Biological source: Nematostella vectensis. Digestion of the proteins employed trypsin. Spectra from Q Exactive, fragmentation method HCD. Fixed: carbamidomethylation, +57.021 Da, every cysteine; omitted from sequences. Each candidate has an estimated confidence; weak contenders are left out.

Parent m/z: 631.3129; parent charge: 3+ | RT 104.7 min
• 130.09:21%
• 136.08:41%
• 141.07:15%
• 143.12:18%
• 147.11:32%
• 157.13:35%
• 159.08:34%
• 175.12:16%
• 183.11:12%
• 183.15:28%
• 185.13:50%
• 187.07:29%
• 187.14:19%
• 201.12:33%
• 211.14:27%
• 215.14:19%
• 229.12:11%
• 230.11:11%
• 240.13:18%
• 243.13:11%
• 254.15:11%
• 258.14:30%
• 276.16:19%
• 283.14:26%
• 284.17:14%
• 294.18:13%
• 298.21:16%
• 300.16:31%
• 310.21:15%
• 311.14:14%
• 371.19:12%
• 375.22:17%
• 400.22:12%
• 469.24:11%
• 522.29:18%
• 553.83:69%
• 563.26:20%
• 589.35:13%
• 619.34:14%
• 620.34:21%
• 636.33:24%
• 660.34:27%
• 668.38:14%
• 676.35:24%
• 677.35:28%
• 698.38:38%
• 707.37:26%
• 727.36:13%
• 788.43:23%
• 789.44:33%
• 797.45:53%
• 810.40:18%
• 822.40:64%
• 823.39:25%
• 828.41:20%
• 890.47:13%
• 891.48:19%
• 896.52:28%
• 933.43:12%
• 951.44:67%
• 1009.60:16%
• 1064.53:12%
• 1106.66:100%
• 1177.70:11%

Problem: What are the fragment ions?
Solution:
ion	m/z
y1	147.11
y2	276.16
y3	375.22
y4	522.29
y5	636.33
y6	707.37
y7	822.40
y8	951.44
y9	1064.53
b2	185.13
b3	298.21
b8	727.36
b9	828.41
y1-17	130.09
y2-18	258.14
y8-18	933.43
b9-18	810.40
a2	157.13
internal-ALAD	371.19

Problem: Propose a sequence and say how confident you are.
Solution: LALADAGDTLEDANFVEK
Estimated probability: 99%
Also possible: nothing close
Apparently also in the isolation window: ADLSGISAAPLVVSEVVHK (3+), giving b2 187.07, y2 284.17, b3 300.16, y6 698.38, y7 797.45, y8 896.52, y9 1009.60, y10 1106.66, y11 1177.70